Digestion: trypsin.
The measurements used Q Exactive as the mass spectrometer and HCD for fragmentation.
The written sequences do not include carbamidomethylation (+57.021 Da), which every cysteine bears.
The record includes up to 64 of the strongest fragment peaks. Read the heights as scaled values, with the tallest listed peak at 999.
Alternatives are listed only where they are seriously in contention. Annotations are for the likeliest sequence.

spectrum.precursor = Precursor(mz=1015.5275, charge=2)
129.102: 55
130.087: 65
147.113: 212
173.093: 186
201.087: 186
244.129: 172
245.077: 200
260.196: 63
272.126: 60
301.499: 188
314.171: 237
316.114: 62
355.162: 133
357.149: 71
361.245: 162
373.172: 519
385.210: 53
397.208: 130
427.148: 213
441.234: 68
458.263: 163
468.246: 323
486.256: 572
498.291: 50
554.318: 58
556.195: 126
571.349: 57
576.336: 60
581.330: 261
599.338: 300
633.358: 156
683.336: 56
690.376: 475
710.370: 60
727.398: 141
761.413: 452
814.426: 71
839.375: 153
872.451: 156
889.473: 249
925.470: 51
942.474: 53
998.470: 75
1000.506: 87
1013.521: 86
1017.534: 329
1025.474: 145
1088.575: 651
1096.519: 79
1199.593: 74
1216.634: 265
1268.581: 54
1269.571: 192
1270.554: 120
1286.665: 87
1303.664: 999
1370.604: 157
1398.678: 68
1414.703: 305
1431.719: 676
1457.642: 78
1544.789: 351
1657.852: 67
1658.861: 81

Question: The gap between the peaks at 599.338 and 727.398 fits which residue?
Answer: With a residue mass of 128.059, glutamine (Q) matches the gap of 128.060.

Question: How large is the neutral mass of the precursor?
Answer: Applying (m/z − 1.00728) × 2 yields 2029.040 Da.

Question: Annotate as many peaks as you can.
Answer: 147.113 y1+ +K, 260.196 y2+ +L, 361.245 y3+ +T, 576.336 y5+ +SQ, 633.358 y6+ +G, 690.376 y7+ +G, 761.413 y8+ +A, 889.473 y9+ +Q, 1017.534 y10+ +Q, 1088.575 y11+ +A, 1216.634 y12+ +Q, 1303.664 y13+ +S, 1431.719 y14+ +Q, 1544.789 y15+ +L, 173.093 b2+ +TA, 244.129 b3+ +A, 373.172 b4+ +E, 486.256 b5+ +L, 599.338 b6+ +L, 727.398 b7+ +Q, 814.426 b8+ +S, 1013.521 b10+ +QA, 129.102 y1-H2O+, 130.087 y1-NH3+, 872.451 y9-NH3+, 1000.506 y10-NH3+, 1199.593 y12-NH3+, 1414.703 y14-NH3+, 355.162 b4-H2O+, 468.246 b5-H2O+, 581.330 b6-H2O+, 710.370 b7-NH3+, 925.470 b9-NH3+, 458.263 a5+, 571.349 a6+, 201.087 internal AE, 272.126 internal AAE, 314.171 internal AEL, 385.210 internal AAEL

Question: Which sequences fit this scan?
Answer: TAAELLQSQAQQAGGSQTLK
Estimated confidence: 0.99